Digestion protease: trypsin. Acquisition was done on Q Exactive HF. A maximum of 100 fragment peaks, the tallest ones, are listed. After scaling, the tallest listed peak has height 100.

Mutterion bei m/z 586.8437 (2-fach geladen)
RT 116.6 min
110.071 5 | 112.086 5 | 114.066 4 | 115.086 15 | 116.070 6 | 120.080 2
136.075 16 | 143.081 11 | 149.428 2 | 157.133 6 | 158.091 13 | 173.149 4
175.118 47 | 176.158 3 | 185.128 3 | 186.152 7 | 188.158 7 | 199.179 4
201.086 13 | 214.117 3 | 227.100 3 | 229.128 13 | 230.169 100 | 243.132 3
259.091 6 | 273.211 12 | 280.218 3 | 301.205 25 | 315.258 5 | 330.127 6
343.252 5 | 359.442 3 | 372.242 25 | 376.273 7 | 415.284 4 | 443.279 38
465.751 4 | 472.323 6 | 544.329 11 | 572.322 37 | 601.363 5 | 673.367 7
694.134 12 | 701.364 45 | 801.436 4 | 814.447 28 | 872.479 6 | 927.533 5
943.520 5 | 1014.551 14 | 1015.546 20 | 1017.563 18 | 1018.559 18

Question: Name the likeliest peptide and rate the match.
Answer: {"(tmt)-AAAEELLAR": 0.99}

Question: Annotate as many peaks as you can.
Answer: 230.169 tag ion, 175.118 y1, 701.364 b5, 443.279 b3, 572.322 b4, 814.447 b6, 301.205 b1, 372.242 b2, 115.086 internal-AA-CO, 158.091 y1-NH3, 201.086 internal-AE, 229.128 y2-NH3, 273.211 a1, 143.081 internal-AA, 544.329 a4, 673.367 a5, 472.323 y4, 157.133 internal-LA-CO, 872.479 y8, 259.091 internal-EE, 330.127 internal-AEE, 927.533 b7, 601.363 y5, 112.086 Imm-R-NH3, 415.284 a3, 801.436 y7, 243.132 internal-EL, 185.128 internal-LA

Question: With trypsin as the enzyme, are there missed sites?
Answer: No missed cleavages.